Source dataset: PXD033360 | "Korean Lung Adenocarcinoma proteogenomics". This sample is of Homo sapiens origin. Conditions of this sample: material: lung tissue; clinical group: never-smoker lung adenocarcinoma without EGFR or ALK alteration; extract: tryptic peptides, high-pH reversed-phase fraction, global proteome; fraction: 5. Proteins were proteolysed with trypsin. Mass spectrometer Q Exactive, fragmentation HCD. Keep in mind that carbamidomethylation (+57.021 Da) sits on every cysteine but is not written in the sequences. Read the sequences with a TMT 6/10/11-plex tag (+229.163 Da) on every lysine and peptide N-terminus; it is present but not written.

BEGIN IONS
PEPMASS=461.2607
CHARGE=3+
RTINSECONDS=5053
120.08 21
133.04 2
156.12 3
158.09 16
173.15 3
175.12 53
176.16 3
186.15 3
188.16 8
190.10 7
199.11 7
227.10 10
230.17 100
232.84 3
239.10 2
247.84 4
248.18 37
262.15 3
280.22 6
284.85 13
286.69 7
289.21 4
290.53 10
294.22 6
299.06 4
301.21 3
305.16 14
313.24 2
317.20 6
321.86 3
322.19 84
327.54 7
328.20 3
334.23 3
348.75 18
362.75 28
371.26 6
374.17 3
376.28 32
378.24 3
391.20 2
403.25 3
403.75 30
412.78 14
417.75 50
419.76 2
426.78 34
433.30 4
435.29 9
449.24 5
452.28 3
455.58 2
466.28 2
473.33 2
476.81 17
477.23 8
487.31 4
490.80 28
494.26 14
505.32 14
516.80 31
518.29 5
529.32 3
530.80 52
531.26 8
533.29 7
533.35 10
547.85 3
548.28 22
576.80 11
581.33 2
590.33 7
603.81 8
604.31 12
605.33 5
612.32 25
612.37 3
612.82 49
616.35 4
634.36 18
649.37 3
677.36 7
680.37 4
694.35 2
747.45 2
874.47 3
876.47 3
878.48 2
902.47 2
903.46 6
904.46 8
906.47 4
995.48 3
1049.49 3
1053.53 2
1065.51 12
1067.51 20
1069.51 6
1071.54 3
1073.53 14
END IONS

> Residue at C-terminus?
R, arginine.

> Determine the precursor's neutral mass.
A neutral mass of 1380.760 Da follows from (m/z − 1.00728) × 3.

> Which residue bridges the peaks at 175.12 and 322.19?
The difference is 147.07, which corresponds to phenylalanine (F), residue mass 147.07.

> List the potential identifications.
{"SCKPEFR": "98%"}

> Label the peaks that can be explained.
120.08 is imm(F) | 133.04 is imm(C(cam)) | 158.09 is y1-NH3 | 175.12 is y1 | 230.17 is intact tag | 289.21 is a1 | 305.16 is y2-NH3 | 317.20 is b1 | 322.19 is y2 | 374.17 is internal-PEF | 417.75 is b3^2+ | 449.24 is a2 | 455.58 is p-NH3^3+ | 466.28 is b4^2+ | 477.23 is b2 | 530.80 is b5^2+ | 531.26 is y4-NH3 | 533.29 is y6^2+ | 548.28 is y4

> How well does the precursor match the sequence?
Calculated m/z 461.2603 implies an error of +1.0 ppm.

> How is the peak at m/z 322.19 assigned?
Peak at m/z 322.19, assigned y2: the last 2 residues (FR), charge 1+.

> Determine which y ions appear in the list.
y1, y2, y4 and y6.

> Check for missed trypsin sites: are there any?
No missed cleavages.